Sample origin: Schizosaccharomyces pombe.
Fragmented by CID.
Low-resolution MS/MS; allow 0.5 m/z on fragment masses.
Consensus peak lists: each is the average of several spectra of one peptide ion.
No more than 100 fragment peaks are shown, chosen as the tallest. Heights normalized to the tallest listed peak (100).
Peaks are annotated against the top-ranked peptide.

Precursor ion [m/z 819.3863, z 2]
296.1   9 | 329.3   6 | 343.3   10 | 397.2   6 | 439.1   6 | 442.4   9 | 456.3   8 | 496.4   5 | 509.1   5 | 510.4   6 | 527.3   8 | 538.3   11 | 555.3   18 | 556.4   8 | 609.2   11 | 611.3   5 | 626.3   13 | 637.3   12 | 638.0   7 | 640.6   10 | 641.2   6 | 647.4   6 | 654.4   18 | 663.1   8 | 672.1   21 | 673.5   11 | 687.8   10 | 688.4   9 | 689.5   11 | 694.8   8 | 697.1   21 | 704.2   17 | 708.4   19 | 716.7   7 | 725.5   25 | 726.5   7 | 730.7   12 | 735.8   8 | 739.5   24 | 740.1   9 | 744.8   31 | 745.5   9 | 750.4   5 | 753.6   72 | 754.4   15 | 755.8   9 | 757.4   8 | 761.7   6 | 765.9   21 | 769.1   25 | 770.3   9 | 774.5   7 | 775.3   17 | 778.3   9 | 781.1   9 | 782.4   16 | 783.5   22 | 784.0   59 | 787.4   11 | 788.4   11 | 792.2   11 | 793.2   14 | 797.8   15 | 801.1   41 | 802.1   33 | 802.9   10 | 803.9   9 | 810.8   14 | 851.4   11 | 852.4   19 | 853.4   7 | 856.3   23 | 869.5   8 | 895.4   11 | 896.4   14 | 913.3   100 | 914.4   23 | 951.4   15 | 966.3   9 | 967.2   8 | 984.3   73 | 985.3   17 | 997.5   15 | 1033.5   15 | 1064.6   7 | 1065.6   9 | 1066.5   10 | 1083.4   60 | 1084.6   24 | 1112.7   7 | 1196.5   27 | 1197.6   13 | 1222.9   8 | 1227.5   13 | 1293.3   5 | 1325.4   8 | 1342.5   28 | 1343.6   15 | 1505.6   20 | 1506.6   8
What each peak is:
296.1	y2 +YN
641.2	y5 +DDD
856.3	y7 +SK
913.3	y8 +G
984.3	y9 +A
1083.4	y10 +V
1196.5	y11 +I
555.3	b5
654.4	b6 +V
725.5	b7 +A
782.4	b8 +G
869.5	b9 +S
997.5	b10 +K
1112.7	b11 +D
1227.5	b12 +D
1342.5	b13 +D
1505.6	b14 +Y
753.6	b14^2+
509.1	y4-17
966.3	y9-18
538.3	b5-17
637.3	b6-17
708.4	b7-17
851.4	b9-18
852.4	b9-17
527.3	a5
626.3	a6
556.4	b5 13C
726.5	b7 13C
853.4	b9-17 13C
914.4	y8 13C
985.3	y9 13C
1084.6	y10 13C
1197.6	y11 13C
1343.6	b13 13C
1506.6	b14 13C
Candidate peptides:
1. VNDIIVAGSKDDDYN (99%)
Explained intensity: 49%; Bond coverage: 11 of 14